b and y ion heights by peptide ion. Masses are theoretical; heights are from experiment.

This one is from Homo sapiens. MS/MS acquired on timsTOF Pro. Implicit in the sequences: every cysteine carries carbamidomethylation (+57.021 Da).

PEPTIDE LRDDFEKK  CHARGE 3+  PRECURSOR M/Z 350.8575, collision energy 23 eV
270.192	37 b2
275.208	35 y2
276.163	67 y4++
324.161	42 b5++
385.219	68 b3
404.250	47 y3
469.241	48 y7++
500.246	100 b4
647.315	42 b5

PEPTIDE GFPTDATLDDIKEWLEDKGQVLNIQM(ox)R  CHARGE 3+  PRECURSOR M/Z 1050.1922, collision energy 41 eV
403.198	73 b4
450.213	45 y3
563.297	66 y4
589.262	69 b6
601.837	92 y10++
659.351	61 y11++
677.340	59 y5
690.309	83 b7
790.424	58 y6
803.393	32 b8
873.454	68 y14++
973.955	100 b17++
1017.551	73 y8
1033.447	59 b10
1066.513	51 b19++
1074.572	34 y9
1173.592	72 y19++
1180.076	59 b21++
1230.134	89 y20++
1316.176	59 y22++
1317.694	97 y11
1373.689	59 y23++
1472.740	72 y25++

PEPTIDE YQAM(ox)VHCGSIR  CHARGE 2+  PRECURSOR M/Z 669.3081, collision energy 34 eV
288.203	18 y2
292.129	83 b2
363.166	58 b3
432.257	92 y4
510.202	57 b4
592.287	74 y5
729.346	100 y6
746.329	16 b6
828.414	38 y7
906.360	15 b7
975.450	29 y8
1046.487	33 y9
1163.497	37 b10

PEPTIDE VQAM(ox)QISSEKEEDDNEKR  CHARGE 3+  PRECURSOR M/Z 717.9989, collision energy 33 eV
228.134	100 b2
299.171	48 b3
303.214	45 y2
546.299	79 y4
574.265	48 b5
581.770	96 y9++
624.300	44 b11++
661.326	41 y5
689.808	69 y11++
733.324	55 y12++
789.866	60 y13++
853.895	44 y14++
905.396	46 y7
927.413	48 y15++
962.931	56 y16++
1026.961	41 y17++
1034.438	52 y8

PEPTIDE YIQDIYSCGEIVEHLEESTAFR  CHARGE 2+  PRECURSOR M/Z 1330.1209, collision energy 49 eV
405.213	32 b3
520.240	71 b4
581.304	65 y5
633.324	61 b5
710.347	41 y6
796.388	51 b6
839.389	56 y7
952.473	34 y8
1218.575	100 y10
1317.643	67 y11
1342.598	14 b11

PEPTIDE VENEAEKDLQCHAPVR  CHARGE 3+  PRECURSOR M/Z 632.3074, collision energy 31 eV
229.118	51 b2
343.161	41 b3
371.240	52 y3
442.277	90 y4
472.204	42 b4
490.758	81 y8++
543.241	50 b5
548.272	43 y9++
579.336	100 y5
612.319	51 y10++
672.284	46 b6
676.841	52 y11++
712.359	37 y12++
739.367	57 y6
776.880	81 y13++
833.902	43 y14++
867.425	20 y7
898.423	67 y15++
915.405	19 b8
980.509	36 y8
1095.536	12 y9
1156.548	9 b10

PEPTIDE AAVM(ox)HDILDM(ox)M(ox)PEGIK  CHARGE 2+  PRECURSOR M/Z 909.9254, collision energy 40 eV
317.218	62 y3
389.185	77 b4
526.244	90 b5
543.314	100 y5
641.271	49 b6
690.349	52 y6
754.355	61 b7
837.384	66 y7
867.439	57 b8
982.466	21 b9
1065.495	12 y9
1293.606	39 y11
1430.665	29 y12